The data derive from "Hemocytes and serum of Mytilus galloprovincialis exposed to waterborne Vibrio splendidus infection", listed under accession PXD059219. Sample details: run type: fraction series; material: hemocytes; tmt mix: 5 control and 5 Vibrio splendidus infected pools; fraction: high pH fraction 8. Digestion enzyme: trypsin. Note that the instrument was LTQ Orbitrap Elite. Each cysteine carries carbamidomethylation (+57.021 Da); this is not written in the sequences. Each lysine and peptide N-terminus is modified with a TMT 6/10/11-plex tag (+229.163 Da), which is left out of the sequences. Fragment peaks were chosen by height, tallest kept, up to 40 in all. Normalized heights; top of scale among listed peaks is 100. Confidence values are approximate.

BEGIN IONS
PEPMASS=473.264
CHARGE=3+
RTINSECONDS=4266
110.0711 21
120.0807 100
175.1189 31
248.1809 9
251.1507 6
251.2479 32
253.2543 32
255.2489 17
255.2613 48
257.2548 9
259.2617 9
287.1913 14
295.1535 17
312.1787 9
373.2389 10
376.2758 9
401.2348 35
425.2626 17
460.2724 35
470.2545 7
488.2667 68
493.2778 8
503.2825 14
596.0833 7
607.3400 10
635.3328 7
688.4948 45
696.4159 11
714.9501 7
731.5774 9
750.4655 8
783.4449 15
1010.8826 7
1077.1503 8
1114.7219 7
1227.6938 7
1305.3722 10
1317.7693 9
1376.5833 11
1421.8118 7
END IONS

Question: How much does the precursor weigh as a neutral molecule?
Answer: Taking the proton mass 1.00728 off the m/z and then multiplying by 3 gives 1416.770 Da.

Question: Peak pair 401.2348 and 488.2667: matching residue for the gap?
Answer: For a gap of 87.0319, the match is serine (S), with residue mass 87.0320.

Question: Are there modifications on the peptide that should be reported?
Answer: No modifications to list.

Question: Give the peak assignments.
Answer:
mz,ion
110.0711,Imm-H
120.0807,Imm-F
175.1189,y1
251.1507,internal IH
287.1913,b1
295.1535,y2-NH3
312.1787,y2
373.2389,a2
401.2348,b2
425.2626,y3
460.2724,a3
470.2545,b3-H2O
488.2667,b3
607.3400,a4
635.3328,b4
696.4159,y6
783.4449,y7

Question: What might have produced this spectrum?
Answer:
- GNSFSGTLIHR [confident, 99%]

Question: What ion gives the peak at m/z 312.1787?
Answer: m/z 312.1787 = y2; the last 2 residues (HR), charge 1+.